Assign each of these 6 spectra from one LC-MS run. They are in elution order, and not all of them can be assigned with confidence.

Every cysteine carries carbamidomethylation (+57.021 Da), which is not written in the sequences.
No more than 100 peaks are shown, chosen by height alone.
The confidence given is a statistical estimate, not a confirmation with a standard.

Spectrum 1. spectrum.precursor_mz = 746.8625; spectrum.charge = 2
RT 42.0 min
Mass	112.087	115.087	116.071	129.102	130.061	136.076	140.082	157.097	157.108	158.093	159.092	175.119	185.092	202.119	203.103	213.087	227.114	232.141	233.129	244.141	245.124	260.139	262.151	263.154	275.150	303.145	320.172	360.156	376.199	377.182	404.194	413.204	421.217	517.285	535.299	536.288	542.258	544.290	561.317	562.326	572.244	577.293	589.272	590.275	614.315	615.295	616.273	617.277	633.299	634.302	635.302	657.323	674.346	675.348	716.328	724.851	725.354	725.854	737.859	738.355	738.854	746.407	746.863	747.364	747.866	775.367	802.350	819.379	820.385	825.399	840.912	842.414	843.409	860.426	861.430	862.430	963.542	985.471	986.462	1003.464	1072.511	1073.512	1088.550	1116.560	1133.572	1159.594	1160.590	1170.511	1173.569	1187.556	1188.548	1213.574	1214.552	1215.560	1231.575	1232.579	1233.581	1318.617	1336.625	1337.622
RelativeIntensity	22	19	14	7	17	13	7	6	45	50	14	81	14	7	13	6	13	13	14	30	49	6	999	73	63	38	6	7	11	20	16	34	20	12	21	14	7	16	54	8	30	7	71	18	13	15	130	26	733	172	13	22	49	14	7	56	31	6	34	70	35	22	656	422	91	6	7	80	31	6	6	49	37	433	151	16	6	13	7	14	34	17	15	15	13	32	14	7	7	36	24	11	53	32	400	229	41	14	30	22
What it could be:
1) RYTPDWPSLDSR - 0.99
Modified residues: none
Precursor mass error: -0.1 ppm
Bonds covered: 10 of 11
Measured neutral mass: 1491.710 Da
Interpreted peaks:
mz,ion
262.15,y2
633.30,b5
746.86,precursor(2+)
860.43,y7
747.36,precursor(2+) 13C
1231.58,b10
1232.58,b10 13C
634.30,b5 13C
861.43,y7 13C
616.27,b5-NH3
747.87,precursor(2+) 13C2
175.12,y1
819.38,b6
263.15,y2 13C
738.36,precursor-NH3(2+)
1214.55,b10-NH3
158.09,y1-NH3
842.41,y7-H2O
245.12,y2-NH3
674.35,y6
157.11,y1-H2O
1233.58,b10 13C2
303.15,b2-NH3
738.85,precursor-NH3(2+) 13C
1072.51,y9
737.86,precursor-H2O(2+)
413.20,int(PSLD)
1215.56,b10-NH3 13C
820.39,b6 13C
244.14,y2-H2O
1336.63,y11
617.28,b5-NH3 13C
1337.62,y11 13C
657.32,y6-NH3
112.09,immonium R-NH3
421.22,b3
377.18,y3
1073.51,y9 13C
404.19,b3-NH3
862.43,y7 13C2
615.30,b5-H2O
1318.62,b11
185.09,int(PS)
159.09,immonium W
675.35,y6 13C
1003.46,b8
635.30,b5 13C2
136.08,immonium Y
1213.57,b10-H2O
802.35,b6-NH3
577.29,y5
157.10,int(PS-CO)
320.17,b2
213.09,int(PD)

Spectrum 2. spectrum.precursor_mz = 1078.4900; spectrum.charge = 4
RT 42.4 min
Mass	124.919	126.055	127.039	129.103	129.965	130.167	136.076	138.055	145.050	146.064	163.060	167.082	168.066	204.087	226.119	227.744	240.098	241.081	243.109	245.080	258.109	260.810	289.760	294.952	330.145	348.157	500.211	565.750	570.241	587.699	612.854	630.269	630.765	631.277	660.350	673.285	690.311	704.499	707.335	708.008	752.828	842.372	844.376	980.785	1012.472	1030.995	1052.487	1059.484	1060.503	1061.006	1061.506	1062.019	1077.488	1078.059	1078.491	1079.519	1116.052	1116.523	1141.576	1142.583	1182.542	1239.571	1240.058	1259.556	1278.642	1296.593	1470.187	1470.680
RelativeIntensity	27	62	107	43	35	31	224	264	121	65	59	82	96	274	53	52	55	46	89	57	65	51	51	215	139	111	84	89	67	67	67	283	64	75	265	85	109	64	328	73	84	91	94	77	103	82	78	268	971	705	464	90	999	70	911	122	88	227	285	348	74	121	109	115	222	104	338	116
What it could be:
1) (+43.01)-MNQTDKNQQEIPSYLNDEPPEGSMKDHPQQQPGMLSR - 0.60
Measured neutral mass: 4309.931 Da
Interpreted peaks:
mz,ion
1060.50,y19(2+)
1078.49,precursor(4+)
1061.01,y19(2+) 13C
1061.51,y19(2+) 13C2
1142.58,y10 13C
707.34,y19(3+)
1141.58,y10
660.35,y6
1116.52,y20-NH3(2+)
136.08,immonium Y
1278.64,y11
330.15,int(PSY-H2O)
1239.57,y22(2+)
348.16,int(PSY)
690.31,int(PSYLND)
500.21,int(NQQE)
1182.54,y21(2+)

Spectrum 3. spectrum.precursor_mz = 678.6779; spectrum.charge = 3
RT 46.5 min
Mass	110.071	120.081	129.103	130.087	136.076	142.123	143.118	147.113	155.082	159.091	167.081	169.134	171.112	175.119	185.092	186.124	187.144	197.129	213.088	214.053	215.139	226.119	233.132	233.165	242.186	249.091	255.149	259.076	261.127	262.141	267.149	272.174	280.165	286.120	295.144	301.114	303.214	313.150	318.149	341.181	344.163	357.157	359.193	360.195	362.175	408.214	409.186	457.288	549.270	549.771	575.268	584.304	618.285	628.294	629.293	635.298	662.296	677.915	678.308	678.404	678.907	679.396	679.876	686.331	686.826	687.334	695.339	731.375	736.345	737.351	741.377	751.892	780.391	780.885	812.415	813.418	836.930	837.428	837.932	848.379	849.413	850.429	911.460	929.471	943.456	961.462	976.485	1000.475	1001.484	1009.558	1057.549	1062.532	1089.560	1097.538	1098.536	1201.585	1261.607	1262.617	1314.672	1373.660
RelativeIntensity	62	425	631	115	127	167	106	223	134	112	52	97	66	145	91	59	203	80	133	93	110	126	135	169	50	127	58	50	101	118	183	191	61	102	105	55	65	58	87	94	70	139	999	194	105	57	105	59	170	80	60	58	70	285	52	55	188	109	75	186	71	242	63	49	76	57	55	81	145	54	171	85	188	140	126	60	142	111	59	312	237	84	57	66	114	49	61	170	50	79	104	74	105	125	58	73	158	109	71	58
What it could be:
1) ITM(+15.99)LGIQGDLKWSTDPDK - 0.99
Modified residues: oxidation on M3
Precursor mass error: -1.0 ppm
Bonds covered: 12 of 17
Measured neutral mass: 2033.012 Da
Interpreted peaks:
mz,ion
359.19,y3
129.10,y1-H2O
848.38,y7
147.11,y1
187.14,a2
360.20,y3 13C
780.39,y14(2+)
662.30,y6
1261.61,y11
836.93,y15(2+)
262.14,y2
130.09,y1-NH3
159.09,immonium W
837.43,y15(2+) 13C
215.14,b2
1262.62,y11 13C
1089.56,y9
362.18,b3
341.18,y3-H2O
318.15,int(M(+15.99)LG)
197.13,b2-H2O
686.83,y12-NH3(2+)
344.16,b3-H2O
575.27,y5
837.93,y15(2+) 13C2
301.11,int(QGD)
695.34,y12(2+)
686.33,y12-H2O(2+)

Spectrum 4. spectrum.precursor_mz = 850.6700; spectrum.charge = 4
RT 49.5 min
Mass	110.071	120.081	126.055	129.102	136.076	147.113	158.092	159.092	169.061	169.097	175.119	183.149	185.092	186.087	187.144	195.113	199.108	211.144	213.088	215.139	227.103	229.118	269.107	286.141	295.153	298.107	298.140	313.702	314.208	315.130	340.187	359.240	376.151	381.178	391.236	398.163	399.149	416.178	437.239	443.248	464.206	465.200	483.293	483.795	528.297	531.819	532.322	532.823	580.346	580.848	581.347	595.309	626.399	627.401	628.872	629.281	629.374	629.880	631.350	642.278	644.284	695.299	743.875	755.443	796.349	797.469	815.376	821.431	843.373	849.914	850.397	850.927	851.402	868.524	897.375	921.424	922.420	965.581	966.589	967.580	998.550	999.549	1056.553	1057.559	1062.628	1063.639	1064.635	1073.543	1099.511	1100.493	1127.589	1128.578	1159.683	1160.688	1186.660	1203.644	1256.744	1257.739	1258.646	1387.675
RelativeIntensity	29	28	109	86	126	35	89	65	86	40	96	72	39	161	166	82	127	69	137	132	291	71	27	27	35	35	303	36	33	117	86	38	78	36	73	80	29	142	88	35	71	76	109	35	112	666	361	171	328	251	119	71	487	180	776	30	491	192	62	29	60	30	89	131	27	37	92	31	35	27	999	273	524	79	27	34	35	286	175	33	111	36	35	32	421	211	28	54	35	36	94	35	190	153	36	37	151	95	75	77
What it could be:
1) NAETPEATTQQETDTDLPEAPPPPLEPAVIAR with an M+1 precursor - 0.85
Modified residues: none
Bonds covered: 13 of 31
Measured neutral mass: 3398.651 Da (M+1 peak)
Interpreted peaks:
mz,ion
628.87,y12(2+)
531.82,y10(2+)
629.37,y12(2+) 13C
626.40,y6
1062.63,y10
532.32,y10(2+) 13C
580.35,y11(2+)
298.14,int(PEA)
227.10,int(PE)
965.58,y9
580.85,y11(2+) 13C
1063.64,y10 13C
629.88,y12(2+) 13C2
1159.68,y11
627.40,y6 13C
966.59,y9 13C
532.82,y10(2+) 13C2
186.09,b2
1160.69,y11 13C
1256.74,y12
416.18,b4
755.44,y7
199.11,int(TP)
581.35,y11(2+) 13C2
315.13,b3
483.29,y9(2+)
175.12,y1
1257.74,y12 13C
158.09,a2
437.24,int(PPLE)
169.06,b2-NH3
340.19,int(LPE)
195.11,int(PP)
398.16,b4-H2O
868.52,y8
183.15,int(LP-CO)
229.12,int(DL)
211.14,int(LP)
169.10,int(AP)
359.24,y3
313.70,y6(2+)
298.11,b3-NH3
483.80,y9(2+) 13C
695.30,b7-H2O
399.15,b4-NH3
642.28,b6
1064.64,y10 13C2
796.35,b8-H2O

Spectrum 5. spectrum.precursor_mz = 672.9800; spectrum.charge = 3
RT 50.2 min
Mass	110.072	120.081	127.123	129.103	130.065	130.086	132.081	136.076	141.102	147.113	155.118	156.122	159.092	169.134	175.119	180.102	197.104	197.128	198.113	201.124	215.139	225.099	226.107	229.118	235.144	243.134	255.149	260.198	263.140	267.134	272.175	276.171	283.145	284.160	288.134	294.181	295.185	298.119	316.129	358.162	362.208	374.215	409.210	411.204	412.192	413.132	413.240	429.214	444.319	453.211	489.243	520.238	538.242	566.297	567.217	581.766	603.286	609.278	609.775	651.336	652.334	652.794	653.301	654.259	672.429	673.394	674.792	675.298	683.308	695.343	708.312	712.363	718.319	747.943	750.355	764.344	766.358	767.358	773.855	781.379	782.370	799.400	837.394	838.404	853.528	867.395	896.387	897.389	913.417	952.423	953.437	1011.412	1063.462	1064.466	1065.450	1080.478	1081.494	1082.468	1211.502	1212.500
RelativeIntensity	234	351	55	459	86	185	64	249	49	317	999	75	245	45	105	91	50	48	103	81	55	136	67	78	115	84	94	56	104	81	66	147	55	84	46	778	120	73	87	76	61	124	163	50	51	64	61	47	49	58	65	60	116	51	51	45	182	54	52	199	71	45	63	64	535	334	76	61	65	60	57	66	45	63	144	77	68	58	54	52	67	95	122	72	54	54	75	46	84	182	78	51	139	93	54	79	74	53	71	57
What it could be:
1) (+42.01)-IEWLESHQDADIEDFK - 0.99
Modified residues: acetylation on the N-terminus
Precursor mass error: +3.4 ppm
Bonds covered: 12 of 15
Measured neutral mass: 2015.918 Da
Interpreted peaks:
mz,ion
294.18,y2
129.10,y1-H2O
120.08,immonium F
147.11,y1
159.09,immonium W
110.07,immonium H
651.34,y5
130.09,y1-NH3
952.42,y8
409.21,y3
276.17,y2-H2O
1063.46,y9-NH3
837.39,y7
295.19,y2 13C
538.24,y4
1064.47,y9-NH3 13C
267.13,b2-H2O
1080.48,y9
358.16,int(DIE)
674.79,b11-H2O(2+)
838.40,y7 13C
652.33,y5 13C
766.36,y6
782.37,b6-H2O
653.30,y11(2+) 13C
675.30,b11-H2O(2+) 13C
520.24,y4-H2O
695.34,b5-H2O
453.21,b3-H2O
767.36,y6 13C
708.31,y12-H2O(2+)
773.86,y13(2+)
609.28,y10(2+)
609.78,y10(2+) 13C
566.30,b4-H2O
411.20,int(EWL-H2O)
429.21,int(EWL)
581.77,b9-H2O(2+)
652.79,y11(2+)

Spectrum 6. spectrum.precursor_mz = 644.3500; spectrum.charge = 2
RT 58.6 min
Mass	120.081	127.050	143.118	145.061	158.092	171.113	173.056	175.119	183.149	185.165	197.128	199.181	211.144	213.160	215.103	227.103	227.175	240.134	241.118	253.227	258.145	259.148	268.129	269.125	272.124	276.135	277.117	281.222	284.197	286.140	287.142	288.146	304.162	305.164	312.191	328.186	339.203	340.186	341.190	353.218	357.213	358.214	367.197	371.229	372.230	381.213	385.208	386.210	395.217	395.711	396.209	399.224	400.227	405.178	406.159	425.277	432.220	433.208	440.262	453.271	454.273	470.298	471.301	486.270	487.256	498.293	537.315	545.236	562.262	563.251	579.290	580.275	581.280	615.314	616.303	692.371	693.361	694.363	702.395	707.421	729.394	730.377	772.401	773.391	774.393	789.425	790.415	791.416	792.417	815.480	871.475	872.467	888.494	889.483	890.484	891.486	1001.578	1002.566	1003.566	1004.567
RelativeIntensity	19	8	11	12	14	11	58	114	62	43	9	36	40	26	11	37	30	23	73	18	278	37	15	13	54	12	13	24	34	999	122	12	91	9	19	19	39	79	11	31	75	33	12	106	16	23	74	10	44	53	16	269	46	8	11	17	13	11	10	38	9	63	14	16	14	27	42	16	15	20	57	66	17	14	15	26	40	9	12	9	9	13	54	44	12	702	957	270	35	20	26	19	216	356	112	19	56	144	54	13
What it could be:
1) DGLIVPIFQ(+0.98)ER - 0.99
Modified residues: deamidation on Q9
Precursor mass error: -1.2 ppm
Bonds covered: 9 of 10
Measured neutral mass: 1286.685 Da
Interpreted peaks:
mz,ion
286.14,b3
790.42,y6
889.48,y7
258.15,a3
791.42,y6 13C
399.22,b4
1002.57,y8
287.14,b3 13C
175.12,y1
890.48,y7 13C
371.23,a4
304.16,y2
580.28,y4
470.30,a5
183.15,int(PI-CO)
173.06,b2
772.40,y6-H2O
1003.57,y8 13C
395.71,y6(2+)
400.23,b4 13C
773.39,y6-NH3
185.17,int(IV-CO)
211.14,int(PI)
693.36,y5
259.15,a3 13C
199.18,int(LI-CO)
792.42,y6 13C2
284.20,int(GLI)
358.21,int(PIF)
227.18,int(LI)
498.29,b5
871.48,y7-H2O
213.16,int(IV)
381.21,b4-H2O
563.25,y4-NH3
120.08,immonium F
872.47,y7-NH3
891.49,y7 13C2
581.28,y4 13C
372.23,a4 13C
396.21,y6(2+) 13C
616.30,int(PIFQ(+0.98)E)
562.26,y4-H2O
268.13,b3-H2O
471.30,a5 13C
158.09,y1-NH3
487.26,int(PIFQ(+0.98))
277.12,int(FQ(+0.98))
1004.57,y8 13C2
145.06,a2
774.39,y6-NH3 13C
288.15,b3 13C2
143.12,int(GL-CO)
433.21,y3
171.11,int(GL)
305.16,y2 13C
197.13,int(VP)
694.36,y5 13C

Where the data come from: Sample source (organism): Homo sapiens. Proteins were cut into peptides with trypsin. Precursor fragmentation: HCD.